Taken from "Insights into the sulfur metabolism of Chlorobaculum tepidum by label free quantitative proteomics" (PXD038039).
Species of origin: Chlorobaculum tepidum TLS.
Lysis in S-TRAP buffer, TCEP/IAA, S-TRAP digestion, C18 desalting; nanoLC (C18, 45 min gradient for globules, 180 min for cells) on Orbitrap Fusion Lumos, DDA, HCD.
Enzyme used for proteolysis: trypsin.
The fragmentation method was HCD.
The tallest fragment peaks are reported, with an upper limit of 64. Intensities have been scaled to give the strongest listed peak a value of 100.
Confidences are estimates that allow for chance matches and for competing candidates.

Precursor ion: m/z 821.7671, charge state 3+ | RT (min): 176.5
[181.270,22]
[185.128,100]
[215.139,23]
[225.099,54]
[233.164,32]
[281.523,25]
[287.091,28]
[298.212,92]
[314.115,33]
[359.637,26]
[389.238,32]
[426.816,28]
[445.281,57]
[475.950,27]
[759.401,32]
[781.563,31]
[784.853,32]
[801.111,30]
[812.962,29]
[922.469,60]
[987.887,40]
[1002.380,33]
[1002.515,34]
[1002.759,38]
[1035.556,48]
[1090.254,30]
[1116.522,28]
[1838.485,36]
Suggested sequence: ALLFIPSEAPM[+15.9949]ELLYNQGALEK [high]
Modifications: oxidation on M11
Elemental formula: C113H179N25O34S
Calculated mass: 2462.2767 Da
Error: +1.1 ppm
Explained intensity: 39%
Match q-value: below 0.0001
Protein: Chaperone protein HtpG (htpG, Q8KE61)
Residues: 272-293
Taxon: Chlorobaculum tepidum
Neutral mass: 2462.279 Da
Peak assignments: b2 at 185.128, b3 at 298.212, y3 at 389.238, b4 at 445.281, y7 at 759.401, y8 at 922.469, y9 at 1035.556